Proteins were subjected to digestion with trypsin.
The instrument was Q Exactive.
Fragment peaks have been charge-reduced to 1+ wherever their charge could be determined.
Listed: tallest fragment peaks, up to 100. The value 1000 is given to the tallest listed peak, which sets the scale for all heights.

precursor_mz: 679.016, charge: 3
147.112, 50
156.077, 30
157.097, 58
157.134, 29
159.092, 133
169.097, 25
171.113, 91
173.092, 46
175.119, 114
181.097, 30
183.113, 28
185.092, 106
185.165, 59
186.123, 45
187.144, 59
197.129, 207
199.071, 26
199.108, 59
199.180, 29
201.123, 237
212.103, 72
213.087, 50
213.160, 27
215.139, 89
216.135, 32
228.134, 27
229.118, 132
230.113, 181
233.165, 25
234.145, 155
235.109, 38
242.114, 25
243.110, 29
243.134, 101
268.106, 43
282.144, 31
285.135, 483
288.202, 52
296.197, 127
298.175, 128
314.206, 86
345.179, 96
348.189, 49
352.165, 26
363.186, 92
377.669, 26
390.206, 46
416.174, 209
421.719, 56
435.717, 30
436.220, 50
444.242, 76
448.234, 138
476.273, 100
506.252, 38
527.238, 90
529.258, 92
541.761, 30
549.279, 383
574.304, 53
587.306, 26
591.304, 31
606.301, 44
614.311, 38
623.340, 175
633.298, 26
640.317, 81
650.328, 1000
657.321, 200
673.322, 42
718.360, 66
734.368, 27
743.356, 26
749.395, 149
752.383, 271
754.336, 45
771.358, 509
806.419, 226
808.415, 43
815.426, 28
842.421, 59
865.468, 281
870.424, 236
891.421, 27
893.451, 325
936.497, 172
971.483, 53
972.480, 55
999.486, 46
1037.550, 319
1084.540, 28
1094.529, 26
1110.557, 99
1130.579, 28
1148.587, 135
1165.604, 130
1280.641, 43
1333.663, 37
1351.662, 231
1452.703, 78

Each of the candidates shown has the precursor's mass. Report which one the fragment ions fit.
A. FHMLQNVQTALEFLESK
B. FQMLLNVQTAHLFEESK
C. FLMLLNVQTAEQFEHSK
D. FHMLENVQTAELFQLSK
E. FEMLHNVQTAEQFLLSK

FHMLQNVQTALEFLESK (A). Matched b and y ions by option: 17 for A, 4 for B, 2 for C, 6 for D and 3 for E.

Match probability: 0.99
Labelled peaks:
147.112,y1
173.092,y3-H2O++
216.135,y2-H2O
234.145,y2
285.135,b2
345.179,y3-H2O
363.186,y3
377.669,b6-NH3++
416.174,b3
435.717,b7++
476.273,y4
529.258,b4
541.761,b9-NH3++
574.304,y10-H2O++
623.340,y5
657.321,b5
734.368,y6-H2O
752.383,y6
754.336,b6-NH3
771.358,b6
865.468,y7
870.424,b7
936.497,y8
1037.550,y9
1148.587,y10-NH3
1165.604,y10